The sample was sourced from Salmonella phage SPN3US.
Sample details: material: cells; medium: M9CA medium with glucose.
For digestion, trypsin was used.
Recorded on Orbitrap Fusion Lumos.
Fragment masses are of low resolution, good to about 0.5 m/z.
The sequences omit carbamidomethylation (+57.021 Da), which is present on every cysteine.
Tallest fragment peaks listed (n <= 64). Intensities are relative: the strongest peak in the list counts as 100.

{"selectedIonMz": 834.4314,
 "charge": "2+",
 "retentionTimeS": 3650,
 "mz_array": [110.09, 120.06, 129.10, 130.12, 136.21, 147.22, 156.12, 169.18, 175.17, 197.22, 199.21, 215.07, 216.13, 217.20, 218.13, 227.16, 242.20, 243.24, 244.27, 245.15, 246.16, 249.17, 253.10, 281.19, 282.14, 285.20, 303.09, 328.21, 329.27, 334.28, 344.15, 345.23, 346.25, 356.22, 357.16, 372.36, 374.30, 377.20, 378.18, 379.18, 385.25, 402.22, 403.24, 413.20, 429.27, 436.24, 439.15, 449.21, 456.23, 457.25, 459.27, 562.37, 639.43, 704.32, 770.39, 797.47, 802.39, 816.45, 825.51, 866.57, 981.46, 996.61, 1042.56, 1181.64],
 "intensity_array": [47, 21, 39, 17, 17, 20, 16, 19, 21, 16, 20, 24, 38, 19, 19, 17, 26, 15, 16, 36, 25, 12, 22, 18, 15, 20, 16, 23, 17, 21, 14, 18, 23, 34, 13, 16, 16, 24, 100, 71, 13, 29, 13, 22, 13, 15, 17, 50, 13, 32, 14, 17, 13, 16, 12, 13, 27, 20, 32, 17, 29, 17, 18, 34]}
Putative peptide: SQSAITVDQVTVTYR (0.99)
Formula: C71H118N20O26
Theoretical neutral mass: 1666.8526 Da
Bonds covered: 9 of 14
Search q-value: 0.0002
Measured neutral mass: 1666.848 Da
Residues the ladder does not order: S1-Q2, T6-V7, Q9-V10, T11-V12, T13-Y14
Identified fragments: b2 (216.13); b4-H2O (356.22); y10 (1181.64); precursor-H2O++ (825.51); y8 (981.46); b8 (802.39); a4 (346.25); y1 (175.17); b3-H2O (285.20); y3 (439.15); imm. Y (136.21); y7 (866.57); b3 (303.09); b4 (374.30); a5 (459.27); y5 (639.43)